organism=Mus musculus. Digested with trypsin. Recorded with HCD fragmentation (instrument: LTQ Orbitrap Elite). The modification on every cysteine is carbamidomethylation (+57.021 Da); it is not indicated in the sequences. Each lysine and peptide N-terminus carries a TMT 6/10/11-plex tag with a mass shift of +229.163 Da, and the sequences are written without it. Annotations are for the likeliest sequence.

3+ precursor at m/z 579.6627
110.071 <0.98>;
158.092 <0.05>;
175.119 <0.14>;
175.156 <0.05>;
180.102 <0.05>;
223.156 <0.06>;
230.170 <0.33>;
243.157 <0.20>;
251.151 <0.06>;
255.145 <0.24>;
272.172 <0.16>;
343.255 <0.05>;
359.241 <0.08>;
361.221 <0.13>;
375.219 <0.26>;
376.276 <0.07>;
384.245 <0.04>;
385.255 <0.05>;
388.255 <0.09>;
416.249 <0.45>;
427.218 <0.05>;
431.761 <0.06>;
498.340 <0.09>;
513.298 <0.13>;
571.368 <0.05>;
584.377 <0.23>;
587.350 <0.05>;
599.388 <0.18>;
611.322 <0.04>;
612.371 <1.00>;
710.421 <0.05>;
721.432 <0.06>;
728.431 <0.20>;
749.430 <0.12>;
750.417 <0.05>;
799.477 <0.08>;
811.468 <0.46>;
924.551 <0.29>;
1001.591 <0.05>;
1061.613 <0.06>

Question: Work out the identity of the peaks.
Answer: 175.119 is y1 | 272.172 is y2 | 385.255 is y3 | 498.340 is y4 | 599.388 is y5 | 728.431 is y6 | 416.249 is b1 | 513.298 is b2 | 612.371 is b3 | 749.430 is b4 | 375.219 is b4++ | 431.761 is b5++ | 158.092 is y1-NH3 | 255.145 is y2-NH3 | 710.421 is y6-H2O | 811.468 is y7-CH4SO | 924.551 is y8-CH4SO | 1061.613 is y9-CH4SO | 611.322 is b8-H2O++ | 388.255 is a1 | 584.377 is a3 | 721.432 is a4 | 223.156 is int(HL-CO) | 251.151 is int(HL) | 110.071 is imm H | 230.170 is intact tag

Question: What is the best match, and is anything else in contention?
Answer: WPVHLM[Oxidation]ETLLPR
P(correct): 0.99